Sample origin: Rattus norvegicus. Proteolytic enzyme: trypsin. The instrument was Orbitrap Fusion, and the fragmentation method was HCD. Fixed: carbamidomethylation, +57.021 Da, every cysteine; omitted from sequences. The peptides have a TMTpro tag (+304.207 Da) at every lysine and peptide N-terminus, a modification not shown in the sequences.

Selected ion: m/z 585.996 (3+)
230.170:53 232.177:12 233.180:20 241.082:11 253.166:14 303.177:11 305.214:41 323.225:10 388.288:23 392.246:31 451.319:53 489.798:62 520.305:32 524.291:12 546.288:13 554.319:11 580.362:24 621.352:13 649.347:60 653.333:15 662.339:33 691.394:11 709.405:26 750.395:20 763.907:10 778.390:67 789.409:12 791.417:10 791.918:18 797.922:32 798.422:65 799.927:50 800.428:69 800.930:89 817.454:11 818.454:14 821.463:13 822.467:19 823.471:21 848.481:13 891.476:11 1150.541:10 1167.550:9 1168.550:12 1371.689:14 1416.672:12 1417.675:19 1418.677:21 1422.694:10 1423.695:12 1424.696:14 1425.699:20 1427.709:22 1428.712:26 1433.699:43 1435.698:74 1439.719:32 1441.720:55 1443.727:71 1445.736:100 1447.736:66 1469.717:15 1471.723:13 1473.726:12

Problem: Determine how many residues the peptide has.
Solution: Number of residues: 9.

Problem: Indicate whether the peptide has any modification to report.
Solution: No, none.

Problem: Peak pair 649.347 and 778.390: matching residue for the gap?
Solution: The two peaks differ by 129.043; this matches glutamate (E), residue mass 129.043.

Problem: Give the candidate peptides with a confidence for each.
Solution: SQEELREEK
Confidence in the match: confident

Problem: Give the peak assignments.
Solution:
* 305.214 = cleaved tag
* 392.246 = b1
* 451.319 = y1
* 489.798 = y5++
* 520.305 = b2
* 524.291 = b6++
* 554.319 = y6++
* 580.362 = y2
* 621.352 = a3
* 649.347 = b3
* 653.333 = b8++
* 691.394 = y3-H2O
* 709.405 = y3
* 750.395 = a4
* 778.390 = b4
* 848.481 = y4-NH3
* 891.476 = b5

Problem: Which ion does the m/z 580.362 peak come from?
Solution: The peak at m/z 580.362 is y2: the last 2 residues (EK), charge 1+.